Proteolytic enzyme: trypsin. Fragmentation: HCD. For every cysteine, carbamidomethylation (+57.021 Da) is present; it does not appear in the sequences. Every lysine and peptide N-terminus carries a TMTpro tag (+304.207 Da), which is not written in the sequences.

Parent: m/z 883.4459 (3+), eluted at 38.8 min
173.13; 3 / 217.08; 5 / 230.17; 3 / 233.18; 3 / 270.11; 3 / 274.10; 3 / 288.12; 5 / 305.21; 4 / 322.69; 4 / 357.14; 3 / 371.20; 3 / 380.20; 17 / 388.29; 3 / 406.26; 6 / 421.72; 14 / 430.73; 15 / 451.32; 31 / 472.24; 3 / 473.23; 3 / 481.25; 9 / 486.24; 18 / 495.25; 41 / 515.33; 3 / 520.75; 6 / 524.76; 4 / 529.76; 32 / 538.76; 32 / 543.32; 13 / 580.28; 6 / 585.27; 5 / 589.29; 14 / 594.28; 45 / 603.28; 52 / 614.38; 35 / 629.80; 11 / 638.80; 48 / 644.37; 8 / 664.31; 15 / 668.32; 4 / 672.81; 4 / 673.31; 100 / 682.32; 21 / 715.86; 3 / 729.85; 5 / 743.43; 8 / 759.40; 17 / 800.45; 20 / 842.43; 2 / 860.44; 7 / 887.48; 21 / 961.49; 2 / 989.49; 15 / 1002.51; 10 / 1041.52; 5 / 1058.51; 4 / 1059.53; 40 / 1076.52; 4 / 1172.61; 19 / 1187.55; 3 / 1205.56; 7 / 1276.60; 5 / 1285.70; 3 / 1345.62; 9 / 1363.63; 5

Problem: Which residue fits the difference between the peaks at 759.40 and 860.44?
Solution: Delta = 101.04; match: threonine (T) (residue mass 101.05).

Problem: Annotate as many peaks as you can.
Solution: 451.32 y1, 614.38 y2, 743.43 y3, 800.45 y4, 887.48 y5, 1002.51 y6, 1059.53 y7, 1172.61 y8, 1285.70 y9, 406.26 b1, 543.32 b2, 644.37 b3, 322.69 b3^2+, 759.40 b4, 380.20 b4^2+, 860.44 b5, 430.73 b5^2+, 989.49 b6, 495.25 b6^2+, 1076.52 b7, 538.76 b7^2+, 1205.56 b8, 603.28 b8^2+, 1276.60 b9, 638.80 b9^2+, 1363.63 b10, 682.32 b10^2+, 1041.52 y7-H2O, 371.20 b4-H2O^2+, 842.43 b5-H2O, 421.72 b5-H2O^2+, 486.24 b6-H2O^2+, 1058.51 b7-H2O, 529.76 b7-H2O^2+, 1187.55 b8-H2O, 594.28 b8-H2O^2+, 629.80 b9-H2O^2+, 1345.62 b10-H2O, 673.31 b10-H2O^2+, 729.85 b11-H2O^2+, 515.33 a2, 961.49 a6, 217.08 int(TD), 270.11 int(SEA-H2O), 274.10 int(SGE), 288.12 int(SEA), 305.21 intact tag

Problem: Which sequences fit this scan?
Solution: THTDTESEASILGDSGEYK - 99%

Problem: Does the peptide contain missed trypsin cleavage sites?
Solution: No.

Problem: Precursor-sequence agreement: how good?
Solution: The deviation from the calculated m/z of 883.4443 is +1.8 ppm.